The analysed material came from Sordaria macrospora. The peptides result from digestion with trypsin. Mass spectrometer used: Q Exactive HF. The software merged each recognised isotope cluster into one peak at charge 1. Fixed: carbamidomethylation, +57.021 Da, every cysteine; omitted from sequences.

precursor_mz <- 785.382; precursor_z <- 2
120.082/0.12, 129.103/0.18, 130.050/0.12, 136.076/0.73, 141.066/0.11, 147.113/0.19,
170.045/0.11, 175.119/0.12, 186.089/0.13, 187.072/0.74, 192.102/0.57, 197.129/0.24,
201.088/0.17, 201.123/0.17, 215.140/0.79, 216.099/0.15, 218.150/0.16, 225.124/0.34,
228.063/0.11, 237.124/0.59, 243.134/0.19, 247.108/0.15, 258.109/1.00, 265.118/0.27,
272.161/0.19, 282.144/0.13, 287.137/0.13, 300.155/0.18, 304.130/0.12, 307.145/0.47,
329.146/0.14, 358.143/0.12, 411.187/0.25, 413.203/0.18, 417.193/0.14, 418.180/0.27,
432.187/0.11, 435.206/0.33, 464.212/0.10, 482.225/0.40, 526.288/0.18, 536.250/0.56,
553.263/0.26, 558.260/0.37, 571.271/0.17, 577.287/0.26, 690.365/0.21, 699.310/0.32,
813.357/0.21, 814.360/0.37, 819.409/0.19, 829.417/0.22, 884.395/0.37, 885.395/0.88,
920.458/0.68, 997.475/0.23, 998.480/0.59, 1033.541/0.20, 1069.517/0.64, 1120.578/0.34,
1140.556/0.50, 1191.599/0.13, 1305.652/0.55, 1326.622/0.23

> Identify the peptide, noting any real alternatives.
YTGGASLTEITEEAK
How sure: secure, 99%

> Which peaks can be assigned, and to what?
129.103 = y1-H2O, 136.076 = imm. Y, 147.113 = y1, 186.089 = int(GGA), 201.123 = y2-NH3, 216.099 = int(TGG), 218.150 = y2, 237.124 = a2, 247.108 = b2-H2O, 265.118 = b2, 272.161 = int(ASL), 287.137 = int(TGGA), 304.130 = b3-H2O, 432.187 = b5-H2O, 577.287 = y5, 690.365 = y6, 819.409 = y7, 920.458 = y8, 1033.541 = y9, 1120.578 = y10, 1191.599 = y11, 1305.652 = y13